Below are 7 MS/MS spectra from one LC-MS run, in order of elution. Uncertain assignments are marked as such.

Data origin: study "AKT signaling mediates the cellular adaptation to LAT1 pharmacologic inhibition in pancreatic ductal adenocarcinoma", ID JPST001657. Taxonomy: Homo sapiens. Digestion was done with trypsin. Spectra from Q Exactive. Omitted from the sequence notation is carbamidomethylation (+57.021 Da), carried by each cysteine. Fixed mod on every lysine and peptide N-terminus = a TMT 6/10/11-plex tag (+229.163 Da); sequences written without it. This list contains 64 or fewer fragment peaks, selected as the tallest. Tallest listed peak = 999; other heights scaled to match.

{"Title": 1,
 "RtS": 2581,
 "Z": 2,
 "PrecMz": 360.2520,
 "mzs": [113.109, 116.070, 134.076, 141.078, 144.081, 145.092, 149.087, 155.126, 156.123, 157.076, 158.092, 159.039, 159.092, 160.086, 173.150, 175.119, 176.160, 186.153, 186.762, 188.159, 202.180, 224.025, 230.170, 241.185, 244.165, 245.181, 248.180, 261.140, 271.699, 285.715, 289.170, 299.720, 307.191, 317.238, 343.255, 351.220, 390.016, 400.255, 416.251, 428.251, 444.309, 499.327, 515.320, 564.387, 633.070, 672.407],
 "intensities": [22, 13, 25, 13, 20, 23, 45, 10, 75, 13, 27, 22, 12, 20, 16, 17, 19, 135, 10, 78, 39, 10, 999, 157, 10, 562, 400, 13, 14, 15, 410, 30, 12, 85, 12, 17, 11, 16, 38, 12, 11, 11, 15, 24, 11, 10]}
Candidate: no reliable match
Observed mass: 718.489 Da

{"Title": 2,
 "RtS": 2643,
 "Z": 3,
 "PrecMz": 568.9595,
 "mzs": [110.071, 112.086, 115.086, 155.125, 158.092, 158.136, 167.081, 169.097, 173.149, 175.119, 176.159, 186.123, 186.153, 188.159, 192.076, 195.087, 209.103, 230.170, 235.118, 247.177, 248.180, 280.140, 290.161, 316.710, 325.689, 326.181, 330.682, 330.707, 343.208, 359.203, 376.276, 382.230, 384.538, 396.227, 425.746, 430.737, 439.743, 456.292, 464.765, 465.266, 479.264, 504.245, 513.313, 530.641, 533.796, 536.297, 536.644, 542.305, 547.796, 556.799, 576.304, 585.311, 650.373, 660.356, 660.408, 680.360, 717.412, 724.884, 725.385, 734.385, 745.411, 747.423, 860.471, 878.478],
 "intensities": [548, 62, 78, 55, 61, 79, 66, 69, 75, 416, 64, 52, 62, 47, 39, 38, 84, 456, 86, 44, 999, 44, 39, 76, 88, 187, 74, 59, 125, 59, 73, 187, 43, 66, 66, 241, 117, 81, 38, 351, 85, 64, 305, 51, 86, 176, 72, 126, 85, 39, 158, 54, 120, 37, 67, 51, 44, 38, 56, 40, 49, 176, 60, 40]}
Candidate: no reliable match
Observed mass: 1703.857 Da

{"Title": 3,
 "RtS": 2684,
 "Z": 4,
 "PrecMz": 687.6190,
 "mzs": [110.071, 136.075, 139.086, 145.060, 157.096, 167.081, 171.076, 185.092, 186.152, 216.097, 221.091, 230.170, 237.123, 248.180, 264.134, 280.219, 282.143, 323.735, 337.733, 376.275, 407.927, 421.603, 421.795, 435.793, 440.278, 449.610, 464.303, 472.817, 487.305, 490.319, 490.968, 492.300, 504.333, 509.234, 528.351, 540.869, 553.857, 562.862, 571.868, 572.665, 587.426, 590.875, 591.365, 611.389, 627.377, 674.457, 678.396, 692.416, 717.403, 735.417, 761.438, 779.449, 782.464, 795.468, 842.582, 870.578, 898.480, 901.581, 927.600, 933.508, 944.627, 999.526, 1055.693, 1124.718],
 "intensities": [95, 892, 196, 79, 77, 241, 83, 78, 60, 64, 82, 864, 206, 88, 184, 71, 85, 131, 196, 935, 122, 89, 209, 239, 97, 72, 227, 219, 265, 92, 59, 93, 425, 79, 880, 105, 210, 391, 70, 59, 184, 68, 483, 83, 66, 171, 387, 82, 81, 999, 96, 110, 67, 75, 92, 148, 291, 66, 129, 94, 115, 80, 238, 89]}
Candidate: unassigned
Observed mass: 2746.447 Da

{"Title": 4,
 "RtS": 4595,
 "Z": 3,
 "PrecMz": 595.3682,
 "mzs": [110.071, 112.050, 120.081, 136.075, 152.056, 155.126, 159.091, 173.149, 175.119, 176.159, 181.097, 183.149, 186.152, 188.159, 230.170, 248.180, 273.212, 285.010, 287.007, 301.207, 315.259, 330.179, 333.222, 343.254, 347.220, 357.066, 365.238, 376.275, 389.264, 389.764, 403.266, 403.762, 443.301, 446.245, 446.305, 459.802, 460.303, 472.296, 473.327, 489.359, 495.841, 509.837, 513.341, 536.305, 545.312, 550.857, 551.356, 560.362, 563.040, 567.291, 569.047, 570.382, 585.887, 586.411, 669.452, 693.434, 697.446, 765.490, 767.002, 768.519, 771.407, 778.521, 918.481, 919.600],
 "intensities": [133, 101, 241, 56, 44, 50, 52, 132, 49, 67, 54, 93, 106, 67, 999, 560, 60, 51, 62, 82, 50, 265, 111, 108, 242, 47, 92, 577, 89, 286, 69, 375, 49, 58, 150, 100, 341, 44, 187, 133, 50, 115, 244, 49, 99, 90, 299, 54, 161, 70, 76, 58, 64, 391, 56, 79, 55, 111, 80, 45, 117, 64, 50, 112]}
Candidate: no confident match
Observed mass: 1783.083 Da

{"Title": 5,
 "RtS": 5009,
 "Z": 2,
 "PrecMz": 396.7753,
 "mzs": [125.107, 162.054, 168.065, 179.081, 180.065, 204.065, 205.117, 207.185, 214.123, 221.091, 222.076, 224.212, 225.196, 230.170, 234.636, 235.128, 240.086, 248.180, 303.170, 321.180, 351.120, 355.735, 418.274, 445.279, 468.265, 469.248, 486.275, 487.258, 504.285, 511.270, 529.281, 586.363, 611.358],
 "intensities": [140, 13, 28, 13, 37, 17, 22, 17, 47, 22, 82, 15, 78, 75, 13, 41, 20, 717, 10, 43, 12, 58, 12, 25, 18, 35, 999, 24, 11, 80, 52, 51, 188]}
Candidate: unassigned
Observed mass: 791.536 Da

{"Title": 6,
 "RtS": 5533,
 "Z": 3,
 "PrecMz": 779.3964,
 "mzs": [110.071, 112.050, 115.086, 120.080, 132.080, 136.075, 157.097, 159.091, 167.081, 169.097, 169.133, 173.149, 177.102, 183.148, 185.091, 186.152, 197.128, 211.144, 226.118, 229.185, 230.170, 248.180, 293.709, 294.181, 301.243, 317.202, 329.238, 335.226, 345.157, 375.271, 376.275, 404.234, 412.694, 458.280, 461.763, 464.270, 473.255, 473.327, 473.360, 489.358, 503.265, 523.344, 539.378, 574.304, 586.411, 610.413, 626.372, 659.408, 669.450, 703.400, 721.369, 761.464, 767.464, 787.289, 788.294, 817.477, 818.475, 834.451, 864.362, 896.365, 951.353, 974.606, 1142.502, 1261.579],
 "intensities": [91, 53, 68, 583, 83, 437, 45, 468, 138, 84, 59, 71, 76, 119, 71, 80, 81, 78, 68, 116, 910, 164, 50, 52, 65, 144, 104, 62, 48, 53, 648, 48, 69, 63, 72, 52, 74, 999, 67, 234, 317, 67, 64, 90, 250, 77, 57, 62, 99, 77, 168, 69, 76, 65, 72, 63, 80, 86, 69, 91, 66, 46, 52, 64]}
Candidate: unknown
Observed mass: 2335.167 Da

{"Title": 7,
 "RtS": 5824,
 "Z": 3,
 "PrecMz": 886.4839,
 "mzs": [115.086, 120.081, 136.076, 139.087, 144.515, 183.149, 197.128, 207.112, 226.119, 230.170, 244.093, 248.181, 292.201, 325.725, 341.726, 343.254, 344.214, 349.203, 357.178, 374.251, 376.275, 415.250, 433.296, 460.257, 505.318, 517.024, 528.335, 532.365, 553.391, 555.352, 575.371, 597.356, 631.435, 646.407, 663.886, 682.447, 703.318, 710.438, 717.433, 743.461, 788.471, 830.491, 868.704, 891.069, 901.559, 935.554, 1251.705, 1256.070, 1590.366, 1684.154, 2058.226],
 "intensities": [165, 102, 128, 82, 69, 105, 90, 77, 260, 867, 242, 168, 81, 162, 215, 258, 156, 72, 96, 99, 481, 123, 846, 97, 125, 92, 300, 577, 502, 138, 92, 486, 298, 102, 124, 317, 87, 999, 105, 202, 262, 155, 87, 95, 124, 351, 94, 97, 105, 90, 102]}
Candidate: LPLPPPVS(ph)PICTFVSPAAQK - 90%
Bond coverage: 7 of 19; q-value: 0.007; Observed mass: 2656.430 Da
Peak labels: 376.275 is y1; 575.371 is y3; 646.407 is y4; 743.461 is y5; 830.491 is y6; 343.254 is b1; 553.391 is b3; 120.081 is immonium F; 230.170 is tag ion